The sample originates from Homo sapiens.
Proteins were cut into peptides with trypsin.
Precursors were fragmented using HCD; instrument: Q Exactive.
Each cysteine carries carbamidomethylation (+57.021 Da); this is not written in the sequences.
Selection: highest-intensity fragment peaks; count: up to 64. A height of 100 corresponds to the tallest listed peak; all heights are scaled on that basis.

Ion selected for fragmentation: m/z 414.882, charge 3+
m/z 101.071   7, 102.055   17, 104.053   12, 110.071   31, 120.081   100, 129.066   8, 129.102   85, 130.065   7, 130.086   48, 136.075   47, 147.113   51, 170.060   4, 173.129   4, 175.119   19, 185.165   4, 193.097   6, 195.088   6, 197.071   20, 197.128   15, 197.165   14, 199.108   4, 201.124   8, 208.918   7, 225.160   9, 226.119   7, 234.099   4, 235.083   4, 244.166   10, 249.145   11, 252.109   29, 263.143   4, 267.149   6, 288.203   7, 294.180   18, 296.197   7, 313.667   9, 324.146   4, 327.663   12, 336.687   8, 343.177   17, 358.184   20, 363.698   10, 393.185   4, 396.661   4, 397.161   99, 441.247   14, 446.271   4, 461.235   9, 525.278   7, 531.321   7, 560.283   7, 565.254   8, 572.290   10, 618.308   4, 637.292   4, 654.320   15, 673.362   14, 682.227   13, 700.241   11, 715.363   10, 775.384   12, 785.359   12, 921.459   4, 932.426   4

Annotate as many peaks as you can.
147.113 -> y1; 294.180 -> y2; 441.247 -> y3; 572.290 -> y4; 129.102 -> y1-18; 130.086 -> y1-17; 525.278 -> b4-17; 263.143 -> b4-17^2; 654.320 -> b5-17; 327.663 -> b5-17^2; 785.359 -> b6-17; 393.185 -> b6-17^2; 932.426 -> b7-17; 101.071 -> immonium Q; 102.055 -> immonium E; 104.053 -> immonium M; 120.081 -> immonium F

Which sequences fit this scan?
KREQEMFFK
Probability correct: 99%

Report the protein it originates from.
Serine/threonine-protein kinase 10 (STK10, O94804), residues 932 to 940.